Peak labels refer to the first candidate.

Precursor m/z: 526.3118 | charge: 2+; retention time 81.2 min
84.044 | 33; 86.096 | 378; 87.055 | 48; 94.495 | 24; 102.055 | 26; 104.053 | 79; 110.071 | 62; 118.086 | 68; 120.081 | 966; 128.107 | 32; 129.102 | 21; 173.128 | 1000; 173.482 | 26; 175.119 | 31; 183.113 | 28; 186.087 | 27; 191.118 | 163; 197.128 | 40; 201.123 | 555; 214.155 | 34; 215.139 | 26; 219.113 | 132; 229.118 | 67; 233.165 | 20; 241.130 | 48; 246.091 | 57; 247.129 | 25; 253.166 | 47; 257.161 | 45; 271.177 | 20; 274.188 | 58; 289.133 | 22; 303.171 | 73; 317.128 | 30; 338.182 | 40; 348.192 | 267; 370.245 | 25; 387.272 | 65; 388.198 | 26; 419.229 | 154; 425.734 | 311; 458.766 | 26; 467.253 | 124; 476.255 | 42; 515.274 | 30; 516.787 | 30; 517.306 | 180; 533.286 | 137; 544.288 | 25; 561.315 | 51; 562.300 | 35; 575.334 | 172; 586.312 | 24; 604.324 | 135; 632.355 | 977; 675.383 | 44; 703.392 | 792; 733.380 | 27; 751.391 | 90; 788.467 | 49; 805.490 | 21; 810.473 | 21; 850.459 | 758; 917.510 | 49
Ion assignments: 118.086 y1; 247.129 y2; 810.473 y7; 805.490 b7; 229.118 y2-H2O; 561.315 b5-H2O; 562.300 b5-NH3; 675.383 b6-NH3; 788.467 b7-NH3; 917.510 b8-NH3; 458.766 b8-H2O++; 214.155 a2; 517.306 precursor-H2O++; 84.044 immonium E-H2O; 86.096 immonium L/I; 102.055 immonium E; 110.071 immonium H
Best match: QLLSHILEV 0.90
PTMs: none
Elemental formula: C48H82N12O14
Theoretical neutral mass: 1050.6073 Da
Intensity explained: 13%
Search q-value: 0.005
Taxon: Homo sapiens
Probably co-isolated: SLFAGGMLRV, 2+, precursor 525.79. Ions: 201.123 b2; 274.188 y2; 348.192 b3; 387.272 y3; 419.229 b4; 575.334 y5; 632.355 y6; 703.392 y7; 850.459 y8

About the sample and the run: In terms of species, the sample is from Homo sapiens. Sample details: run type: fraction series; strain: SK-N-MC expressing HLA-A*02:01; material: cells; health: Ewing sarcoma; treatment: interferon gamma; dose: 100 IU/mL; time: 24 h; extract: HLA class I peptides (bb7.2 immunoprecipitation); fraction: 1. No protease digestion was performed before the peptides were measured. Acquisition: HCD on Orbitrap Fusion.